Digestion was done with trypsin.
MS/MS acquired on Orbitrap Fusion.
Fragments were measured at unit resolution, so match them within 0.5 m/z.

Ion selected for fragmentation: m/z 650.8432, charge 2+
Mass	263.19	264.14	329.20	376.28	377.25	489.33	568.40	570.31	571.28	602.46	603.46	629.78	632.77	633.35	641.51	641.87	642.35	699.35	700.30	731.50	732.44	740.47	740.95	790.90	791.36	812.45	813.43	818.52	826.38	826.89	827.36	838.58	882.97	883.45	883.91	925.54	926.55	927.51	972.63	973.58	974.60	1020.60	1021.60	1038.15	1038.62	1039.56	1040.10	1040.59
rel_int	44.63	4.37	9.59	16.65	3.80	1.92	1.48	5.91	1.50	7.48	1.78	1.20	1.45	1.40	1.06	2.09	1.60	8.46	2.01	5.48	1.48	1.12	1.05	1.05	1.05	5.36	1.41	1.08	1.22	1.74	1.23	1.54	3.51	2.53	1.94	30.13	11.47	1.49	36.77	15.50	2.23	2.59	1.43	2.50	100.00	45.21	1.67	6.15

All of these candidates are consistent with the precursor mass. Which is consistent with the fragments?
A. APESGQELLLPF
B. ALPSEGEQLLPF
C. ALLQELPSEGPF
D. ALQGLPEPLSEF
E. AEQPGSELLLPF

The answer is E.

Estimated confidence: firm, 99%
Matched peaks:
* 263.19 = y2
* 329.20 = b3
* 376.28 = y3
* 377.25 = y3 iso1
* 570.31 = b6
* 571.28 = b6 iso1
* 602.46 = y5
* 603.46 = y5 iso1
* 641.87 = prec-H2O++
* 699.35 = b7
* 700.30 = b7 iso1
* 731.50 = y6
* 732.44 = y6 iso1
* 812.45 = b8
* 813.43 = b8 iso1
* 925.54 = b9
* 926.55 = b9 iso1
* 972.63 = y9
* 973.58 = y9 iso1
* 1020.60 = b10-H2O
* 1038.62 = b10
* 1039.56 = b10 iso1